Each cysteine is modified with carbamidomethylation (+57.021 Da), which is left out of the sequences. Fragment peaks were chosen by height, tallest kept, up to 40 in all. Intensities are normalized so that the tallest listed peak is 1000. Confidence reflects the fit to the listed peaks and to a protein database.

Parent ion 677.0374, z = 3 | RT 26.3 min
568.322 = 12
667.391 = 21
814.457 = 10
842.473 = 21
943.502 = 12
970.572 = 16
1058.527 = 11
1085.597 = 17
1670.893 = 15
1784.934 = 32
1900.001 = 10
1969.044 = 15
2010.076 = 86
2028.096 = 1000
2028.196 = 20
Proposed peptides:
- RPTVNVFEN[+0.9840]KNKIENPK picked at isotope +1 (90%)
Modifications: deamidation on N9
Formula: C89H146N26O28
Monoisotopic mass: 2027.0800 Da
Backbone bonds with an ion: 8 of 16
Stretches of unproven order: R1-N5, N11-E14, P16-K17
Marked peaks: 842.473 is y7+, 970.572 is y8+, 1085.597 is y9+, 568.322 is b5+, 667.391 is b6+, 814.457 is b7+, 943.502 is b8+, 1058.527 is b9+, 1670.893 is b14+, 1784.934 is b15+, 2028.096 is precursor+

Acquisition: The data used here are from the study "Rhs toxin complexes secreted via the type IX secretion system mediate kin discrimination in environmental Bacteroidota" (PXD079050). The analysed material came from Chryseobacterium nematophagum. Conditions of this sample: material: culture supernatant (secreted proteins); genotype: wild type; time: overnight culture; extract: TCA precipitation. Proteins were proteolysed with trypsin. Instrument of acquisition: timsTOF HT.